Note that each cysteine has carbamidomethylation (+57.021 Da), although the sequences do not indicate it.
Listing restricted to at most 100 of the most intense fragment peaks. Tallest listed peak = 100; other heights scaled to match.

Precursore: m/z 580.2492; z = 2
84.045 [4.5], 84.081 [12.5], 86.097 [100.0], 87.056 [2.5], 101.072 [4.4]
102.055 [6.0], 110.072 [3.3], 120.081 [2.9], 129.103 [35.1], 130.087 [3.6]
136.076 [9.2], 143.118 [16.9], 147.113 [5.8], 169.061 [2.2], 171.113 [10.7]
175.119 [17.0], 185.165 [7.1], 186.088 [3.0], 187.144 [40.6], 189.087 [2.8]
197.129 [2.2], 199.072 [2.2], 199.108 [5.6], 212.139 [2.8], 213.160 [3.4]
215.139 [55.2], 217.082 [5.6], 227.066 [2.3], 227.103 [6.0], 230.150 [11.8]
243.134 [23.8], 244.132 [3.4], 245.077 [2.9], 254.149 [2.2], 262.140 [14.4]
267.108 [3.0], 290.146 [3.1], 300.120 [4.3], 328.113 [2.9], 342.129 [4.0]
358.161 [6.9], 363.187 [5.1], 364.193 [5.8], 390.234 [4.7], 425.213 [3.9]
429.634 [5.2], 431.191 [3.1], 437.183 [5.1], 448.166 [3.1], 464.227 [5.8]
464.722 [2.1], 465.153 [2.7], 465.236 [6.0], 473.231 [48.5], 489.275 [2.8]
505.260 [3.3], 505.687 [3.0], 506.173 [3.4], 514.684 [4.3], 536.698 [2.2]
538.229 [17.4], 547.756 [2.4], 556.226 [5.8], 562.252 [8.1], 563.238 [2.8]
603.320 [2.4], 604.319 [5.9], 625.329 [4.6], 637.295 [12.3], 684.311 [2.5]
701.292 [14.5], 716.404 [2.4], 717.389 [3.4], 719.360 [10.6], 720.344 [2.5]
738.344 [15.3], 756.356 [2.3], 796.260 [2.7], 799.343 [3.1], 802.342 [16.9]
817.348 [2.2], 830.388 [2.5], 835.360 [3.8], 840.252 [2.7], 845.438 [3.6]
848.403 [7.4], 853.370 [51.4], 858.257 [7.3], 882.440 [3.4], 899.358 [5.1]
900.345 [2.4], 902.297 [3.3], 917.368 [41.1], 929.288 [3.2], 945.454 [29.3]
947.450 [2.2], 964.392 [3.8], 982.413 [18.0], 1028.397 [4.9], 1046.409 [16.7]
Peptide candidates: {"IEDTYTM[Oxidation]DR": "confident"}
PTMs: oxidation on M7 | Theoretical neutral mass: 1158.4863 Da | Share of listed intensity explained: 48% | Bonds covered: 8 of 8 | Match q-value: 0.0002 | Source protein: Alpha-glucosidase (PBR_1636, D8DVM9) | Organism: Segatella baroniae | Observed mass: 1158.484 Da | Order taken from the database: none
Assignments:
- 84.045: imm(E-H2O)
- 86.097: imm(L/I)
- 102.055: imm(E)
- 136.076: imm(Y)
- 175.119: y1
- 215.139: a2
- 243.134: b2
- 290.146: y2
- 358.161: b3
- 437.183: y3
- 538.229: y4
- 637.295: y5-CH4SO
- 701.292: y5
- 738.344: y6-CH4SO
- 802.342: y6
- 853.370: y7-CH4SO
- 899.358: y7-H2O
- 900.345: y7-NH3
- 917.368: y7
- 982.413: y8-CH4SO
- 1028.397: y8-H2O
- 1046.409: y8

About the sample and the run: Species: Segatella baroniae B14. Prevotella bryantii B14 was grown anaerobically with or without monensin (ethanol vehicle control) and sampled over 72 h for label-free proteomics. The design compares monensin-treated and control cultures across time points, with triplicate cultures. Experimental condition: strain: B14; material: cells; medium: M2-B. Digestion enzyme: trypsin. Precursors were fragmented using HCD; instrument: Q Exactive HF.